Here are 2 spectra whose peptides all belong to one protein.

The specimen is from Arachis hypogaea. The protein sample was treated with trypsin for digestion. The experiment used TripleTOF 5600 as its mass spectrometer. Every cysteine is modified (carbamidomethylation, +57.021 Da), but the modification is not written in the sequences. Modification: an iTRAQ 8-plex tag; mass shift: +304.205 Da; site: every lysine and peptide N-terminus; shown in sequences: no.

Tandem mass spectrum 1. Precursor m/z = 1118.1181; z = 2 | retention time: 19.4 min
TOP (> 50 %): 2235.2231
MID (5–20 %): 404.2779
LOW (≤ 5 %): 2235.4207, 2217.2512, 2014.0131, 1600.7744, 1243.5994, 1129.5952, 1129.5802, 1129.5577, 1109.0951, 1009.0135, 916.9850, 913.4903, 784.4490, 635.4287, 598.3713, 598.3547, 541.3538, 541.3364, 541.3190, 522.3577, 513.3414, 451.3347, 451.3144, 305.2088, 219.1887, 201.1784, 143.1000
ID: VHGWETDNVEEIAK
Probability correct: 99%
Close rivals: nothing close
Peak identities: 404.28 = b1, 451.31 = y1, 513.34 = a2, 522.36 = y2, 541.34 = b2, 598.35 = b3, 635.43 = y3, 784.45 = b4, 913.49 = b5, 1109.10 = precursor-H2O²⁺, 1129.56 = b7, 1243.60 = b8, 1600.77 = b11

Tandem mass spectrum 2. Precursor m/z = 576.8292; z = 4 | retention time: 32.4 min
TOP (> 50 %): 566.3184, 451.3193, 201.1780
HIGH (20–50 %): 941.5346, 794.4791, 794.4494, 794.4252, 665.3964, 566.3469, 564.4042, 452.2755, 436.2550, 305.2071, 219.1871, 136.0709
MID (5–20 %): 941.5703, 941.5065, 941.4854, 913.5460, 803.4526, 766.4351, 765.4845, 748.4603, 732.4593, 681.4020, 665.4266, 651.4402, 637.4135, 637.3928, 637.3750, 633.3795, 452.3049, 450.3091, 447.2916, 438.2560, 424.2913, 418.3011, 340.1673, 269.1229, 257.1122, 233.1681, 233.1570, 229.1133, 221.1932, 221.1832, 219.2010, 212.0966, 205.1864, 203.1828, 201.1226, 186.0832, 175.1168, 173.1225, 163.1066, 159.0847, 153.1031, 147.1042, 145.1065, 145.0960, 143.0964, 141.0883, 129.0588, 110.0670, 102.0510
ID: FNVEFIAGGATQNSIK
Probability correct: 99%
Close rivals: nothing close
Peak identities: 424.29 = a1, 451.32 = y1, 452.28 = b1, 564.40 = y2, 566.32 = b2, 637.39 = a3, 651.44 = y3, 665.40 = b3, 748.46 = y4-NH3, 765.48 = y4, 794.43 = b4, 941.51 = b5

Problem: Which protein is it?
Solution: Adenosine kinase (Ahy_A02g005504, A0A445E7D6).

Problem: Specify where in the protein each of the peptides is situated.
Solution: FNVEFIAGGATQNSIK (57-72), VHGWETDNVEEIAK (232-245).

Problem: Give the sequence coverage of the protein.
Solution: Covered residues: 30/343 (9%).